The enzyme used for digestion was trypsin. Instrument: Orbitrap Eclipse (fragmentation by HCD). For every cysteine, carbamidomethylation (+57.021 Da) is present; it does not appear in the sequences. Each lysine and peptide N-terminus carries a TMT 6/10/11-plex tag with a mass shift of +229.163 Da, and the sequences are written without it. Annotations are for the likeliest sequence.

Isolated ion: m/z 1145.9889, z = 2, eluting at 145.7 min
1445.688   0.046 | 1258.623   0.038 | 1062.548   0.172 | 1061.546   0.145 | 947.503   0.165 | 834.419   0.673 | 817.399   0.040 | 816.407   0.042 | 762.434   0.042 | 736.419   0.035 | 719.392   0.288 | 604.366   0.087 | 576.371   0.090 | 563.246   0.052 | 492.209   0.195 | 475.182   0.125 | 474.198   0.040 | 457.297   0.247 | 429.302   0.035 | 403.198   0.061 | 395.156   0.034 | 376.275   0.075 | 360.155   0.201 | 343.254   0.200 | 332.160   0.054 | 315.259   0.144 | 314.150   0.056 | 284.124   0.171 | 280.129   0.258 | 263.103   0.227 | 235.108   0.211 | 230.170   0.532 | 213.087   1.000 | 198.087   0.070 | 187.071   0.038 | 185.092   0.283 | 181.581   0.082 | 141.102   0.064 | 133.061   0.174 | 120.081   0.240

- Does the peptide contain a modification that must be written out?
  Yes. To be listed: phosphorylation on T8.

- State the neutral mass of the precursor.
  2289.963 Da. Working: subtract the proton mass 1.00728 from the m/z, then multiply by 2.

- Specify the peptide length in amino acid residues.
  Residues: 18.

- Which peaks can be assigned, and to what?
  120.081 -> imm(F); 133.061 -> y1; 185.092 -> int PD-CO; 187.071 -> int AD; 213.087 -> int PD; 230.170 -> whole tag; 263.103 -> y2-NH3; 280.129 -> y2; 284.124 -> int APD; 315.259 -> a1; 343.254 -> b1; 360.155 -> int PDF; 395.156 -> y3; 429.302 -> a2; 457.297 -> b2; 474.198 -> y4-H2O; 475.182 -> y4-NH3; 492.209 -> y4; 563.246 -> y5; 576.371 -> a3; 604.366 -> b3; 719.392 -> b4; 816.407 -> b5-H2O; 817.399 -> b5-NH3; 834.419 -> b5; 947.503 -> b6; 1061.546 -> b7; 1062.548 -> b7 M+1; 1258.623 -> b9-H3PO4

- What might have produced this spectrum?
  LNFDDLNT[Phospho]NADGEAPDFN (confidence 99%)

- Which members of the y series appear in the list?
  y1, y2, y3, y4 and y5.

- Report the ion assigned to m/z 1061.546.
  mz=1061.546; ion=b7; description=the first 7 residues (LNFDDLN), charge 1+

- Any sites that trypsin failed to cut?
  No missed cleavages.